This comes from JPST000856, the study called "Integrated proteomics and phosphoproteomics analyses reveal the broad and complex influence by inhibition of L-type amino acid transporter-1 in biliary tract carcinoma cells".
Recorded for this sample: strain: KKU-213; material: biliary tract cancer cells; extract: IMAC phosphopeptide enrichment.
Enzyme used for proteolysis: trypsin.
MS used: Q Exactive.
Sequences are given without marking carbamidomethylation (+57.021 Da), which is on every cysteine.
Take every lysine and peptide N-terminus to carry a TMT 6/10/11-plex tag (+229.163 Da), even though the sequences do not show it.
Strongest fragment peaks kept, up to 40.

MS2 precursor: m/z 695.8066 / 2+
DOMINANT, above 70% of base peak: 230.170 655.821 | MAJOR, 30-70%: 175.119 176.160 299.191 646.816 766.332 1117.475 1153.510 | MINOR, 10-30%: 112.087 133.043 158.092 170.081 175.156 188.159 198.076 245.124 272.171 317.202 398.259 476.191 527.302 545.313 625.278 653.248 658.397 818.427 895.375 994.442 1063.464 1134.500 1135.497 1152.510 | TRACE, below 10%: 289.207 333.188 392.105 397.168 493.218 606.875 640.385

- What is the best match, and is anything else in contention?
  S[Phospho]VELCCASR (99%)

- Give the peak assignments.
  whole tag = 230.17; y1 = 175.12; p-H3PO4^2+ = 646.82; y6 = 766.33; immonium C(cam) = 133.04; b3-H3PO4 = 527.30; y1-NH3 = 158.09; b3 = 625.28; y7 = 895.38; y8 = 994.44; b2-H3PO4 = 398.26; y5 = 653.25; immonium R-NH3 = 112.09; y4-NH3 = 476.19; y2-NH3 = 245.12; b4-H3PO4 = 640.39; y4 = 493.22; b1 = 397.17; y3 = 333.19; internal-CCA = 392.11